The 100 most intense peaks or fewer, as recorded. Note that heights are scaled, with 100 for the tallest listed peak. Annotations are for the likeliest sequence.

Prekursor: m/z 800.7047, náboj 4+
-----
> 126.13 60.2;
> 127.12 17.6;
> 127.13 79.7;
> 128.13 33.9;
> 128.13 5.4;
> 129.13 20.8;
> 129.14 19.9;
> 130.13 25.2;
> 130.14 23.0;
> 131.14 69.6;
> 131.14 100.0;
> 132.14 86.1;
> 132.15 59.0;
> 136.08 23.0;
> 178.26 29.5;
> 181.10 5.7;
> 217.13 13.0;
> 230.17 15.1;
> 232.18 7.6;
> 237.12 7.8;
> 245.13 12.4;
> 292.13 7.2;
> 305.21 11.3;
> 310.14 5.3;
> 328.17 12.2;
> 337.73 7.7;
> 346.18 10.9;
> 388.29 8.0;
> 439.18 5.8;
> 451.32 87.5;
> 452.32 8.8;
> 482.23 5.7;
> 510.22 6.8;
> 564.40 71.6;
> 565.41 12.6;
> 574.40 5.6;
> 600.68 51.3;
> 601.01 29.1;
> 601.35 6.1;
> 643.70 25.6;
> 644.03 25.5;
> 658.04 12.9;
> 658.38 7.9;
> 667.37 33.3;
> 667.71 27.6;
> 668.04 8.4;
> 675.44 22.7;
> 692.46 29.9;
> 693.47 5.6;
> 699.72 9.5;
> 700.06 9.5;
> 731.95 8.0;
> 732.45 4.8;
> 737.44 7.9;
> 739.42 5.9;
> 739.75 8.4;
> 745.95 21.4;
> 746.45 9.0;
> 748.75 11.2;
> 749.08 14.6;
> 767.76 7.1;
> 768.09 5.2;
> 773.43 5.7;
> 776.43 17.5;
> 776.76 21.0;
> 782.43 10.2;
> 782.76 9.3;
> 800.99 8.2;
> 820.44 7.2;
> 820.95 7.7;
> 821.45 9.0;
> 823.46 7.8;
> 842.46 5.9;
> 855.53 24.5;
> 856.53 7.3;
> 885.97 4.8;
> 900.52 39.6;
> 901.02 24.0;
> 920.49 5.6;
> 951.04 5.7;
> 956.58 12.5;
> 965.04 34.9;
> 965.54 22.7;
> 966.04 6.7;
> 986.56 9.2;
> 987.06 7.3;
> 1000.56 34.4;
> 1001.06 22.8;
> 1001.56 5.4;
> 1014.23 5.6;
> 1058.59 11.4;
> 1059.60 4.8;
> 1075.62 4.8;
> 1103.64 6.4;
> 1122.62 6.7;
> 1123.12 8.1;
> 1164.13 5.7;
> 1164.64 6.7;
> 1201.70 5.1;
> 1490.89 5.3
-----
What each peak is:
- 126.13: reporter
- 127.12: reporter
- 127.13: reporter
- 128.13: reporter
- 128.13: reporter
- 129.13: reporter
- 129.14: reporter
- 130.13: reporter
- 130.14: reporter
- 131.14: reporter
- 131.14: reporter
- 132.14: reporter
- 132.15: reporter
- 136.08: Imm-Y
- 217.13: int(PF-CO)
- 245.13: int(PF)
- 292.13: int(YQ)
- 305.21: cleaved tag
- 310.14: int(PPD)
- 328.17: int(PFT-H2O)
- 346.18: int(PFT)
- 439.18: int(PPDE)
- 451.32: y1
- 452.32: y1 M+1
- 510.22: int(PPDEA)
- 564.40: y2
- 565.41: y2 M+1
- 574.40: b2
- 600.68: b12^3
- 601.01: b12^3 M+1
- 601.35: b12^3 M+2
- 643.70: b13^3
- 644.03: b13^3 M+1
- 667.37: b14^3
- 667.71: b14^3 M+1
- 668.04: b14^3 M+2
- 675.44: y3-NH3
- 692.46: y3
- 693.47: y3 M+1
- 699.72: b15^3
- 700.06: b15^3 M+1
- 737.44: b9-NH3^2
- 745.95: b9^2
- 746.45: b9^2 M+1
- 748.75: b16^3
- 749.08: b16^3 M+1
- 782.43: b17^3
- 782.76: b17^3 M+1
- 855.53: y4
- 856.53: y4 M+1
- 900.52: b12^2
- 901.02: b12^2 M+1
- 956.58: y5
- 965.04: b13^2
- 965.54: b13^2 M+1
- 966.04: b13^2 M+2
- 1000.56: b14^2
- 1001.06: b14^2 M+1
- 1001.56: b14^2 M+2
- 1058.59: b8
- 1059.60: b8 M+1
- 1103.64: y6
- 1122.62: b16^2
- 1123.12: b16^2 M+1
- 1164.13: b17-H2O^2
- 1164.64: b17-H2O^2 M+1
- 1490.89: b9
Ranked matches:
1. (tmtpro)-LRPGSGGEK(tmtpro)PPDEAPFTYQLK(tmtpro), probability 99%
Modifications: a TMTpro tag on the N-terminus, a TMTpro tag on K9 and a TMTpro tag on K21
Molecular formula: C127[13C]21H234N30[15N]6O41
Backbone bonds with an ion: 12 of 20
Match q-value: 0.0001
Protein match: Titin (Ttn, A2ASS6)
Position in protein: 12880-12900
Taxon: Mus musculus
Observed mass: 3198.790 Da

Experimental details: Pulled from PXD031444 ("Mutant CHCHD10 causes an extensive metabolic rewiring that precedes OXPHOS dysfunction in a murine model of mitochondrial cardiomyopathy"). The biological material was derived from Mus musculus. Sample conditions: material: heart. Digestion of the proteins employed trypsin. MS2 spectra: HCD, acquired on Orbitrap Fusion Lumos.